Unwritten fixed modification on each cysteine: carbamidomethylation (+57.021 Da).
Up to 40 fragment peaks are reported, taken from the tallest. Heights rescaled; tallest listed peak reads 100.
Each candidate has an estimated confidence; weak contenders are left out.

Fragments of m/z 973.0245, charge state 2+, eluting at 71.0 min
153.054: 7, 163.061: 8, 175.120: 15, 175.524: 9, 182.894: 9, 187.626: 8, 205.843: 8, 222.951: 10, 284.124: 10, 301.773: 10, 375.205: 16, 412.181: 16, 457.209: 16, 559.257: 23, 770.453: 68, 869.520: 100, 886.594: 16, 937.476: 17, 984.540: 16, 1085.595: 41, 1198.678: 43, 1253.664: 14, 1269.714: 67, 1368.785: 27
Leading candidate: EATAGFVAITDVPGNTLIR
Match confidence: highly likely
Next best: none in contention
Modified residues: none
Chemical formula: C86H141N23O28
Mass error: +1.4 ppm
Explained intensity: 73%
Bonds covered: 8 of 18
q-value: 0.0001
Fragment assignments:
153.054: 7 = ?, 163.061: 8 = ?, 175.120: 15 = y1, 175.524: 9 = ?, 182.894: 9 = ?, 187.626: 8 = ?, 205.843: 8 = ?, 222.951: 10 = ?, 284.124: 10 = b3-H2O, 301.773: 10 = ?, 375.205: 16 = internal AGFV, 412.181: 16 = b5-H2O, 457.209: 16 = ?, 559.257: 23 = ?, 770.453: 68 = y7, 869.520: 100 = y8, 886.594: 16 = ?, 937.476: 17 = ?, 984.540: 16 = y9, 1085.595: 41 = y10, 1198.678: 43 = y11, 1253.664: 14 = ?, 1269.714: 67 = y12, 1368.785: 27 = y13

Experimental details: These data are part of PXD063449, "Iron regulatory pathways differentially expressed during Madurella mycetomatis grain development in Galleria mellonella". The sample was sourced from Madurella mycetomatis. Mycelia grown 7 days in iron-deplete medium, ground in liquid nitrogen, SDS lysis, FASP tryptic digest; 250 ng peptides on Dionex RSLCnano with Q Exactive, 2 h 13 min gradient, Top15 DDA; Proteome Discoverer search. The sample: strain: MM55; material: mycelia; treatment: iron limitation; time: 7 days; medium: iron-deplete yeast nitrogen base with glucose and glutamine, pH 6.5; extract: SDS lysate, FASP tryptic digest. The sample was digested using trypsin. Acquisition details: instrument Q Exactive, fragmentation HCD.